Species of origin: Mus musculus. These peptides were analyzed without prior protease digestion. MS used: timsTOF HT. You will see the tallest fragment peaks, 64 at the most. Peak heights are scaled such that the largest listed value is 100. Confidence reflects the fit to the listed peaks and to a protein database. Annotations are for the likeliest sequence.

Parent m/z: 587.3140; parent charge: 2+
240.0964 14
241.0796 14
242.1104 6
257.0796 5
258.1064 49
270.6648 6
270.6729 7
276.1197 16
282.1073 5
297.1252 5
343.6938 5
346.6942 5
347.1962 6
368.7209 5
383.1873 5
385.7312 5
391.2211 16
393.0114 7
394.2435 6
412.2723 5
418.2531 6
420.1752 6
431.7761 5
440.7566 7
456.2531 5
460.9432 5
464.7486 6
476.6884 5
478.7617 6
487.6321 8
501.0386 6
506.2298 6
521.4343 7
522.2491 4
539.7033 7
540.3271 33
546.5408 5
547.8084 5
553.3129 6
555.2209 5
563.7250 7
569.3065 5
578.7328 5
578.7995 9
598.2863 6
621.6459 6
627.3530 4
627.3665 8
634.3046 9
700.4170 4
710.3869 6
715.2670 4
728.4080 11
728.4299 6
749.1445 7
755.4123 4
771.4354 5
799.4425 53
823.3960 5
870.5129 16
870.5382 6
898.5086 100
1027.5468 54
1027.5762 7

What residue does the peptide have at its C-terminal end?
Q, that is, glutamine.

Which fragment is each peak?
276.1197: y2, 634.3046: y6, 412.2723: b4, 540.3271: b5, 270.6648: b5^2, 627.3530: b6, 728.4080: b7, 799.4425: b8, 898.5086: b9, 1027.5468: b10, 258.1064: y2-H2O, 710.3869: b7-H2O, 391.2211: b8-H2O^2, 440.7566: b9-H2O^2, 870.5129: a9, 578.7995: precursor-NH3^2

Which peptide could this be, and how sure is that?
  ARALQSTAVEQ (prob. 99%)

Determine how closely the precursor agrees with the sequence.
A theoretical m/z of 587.3148 puts the error at -1.3 ppm.

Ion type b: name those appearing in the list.
b4, b5, b6, b7, b8, b9 and b10.

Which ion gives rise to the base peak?
That's b9 at m/z 898.5086, in other words the first 9 residues (ARALQSTAV), charge 1+.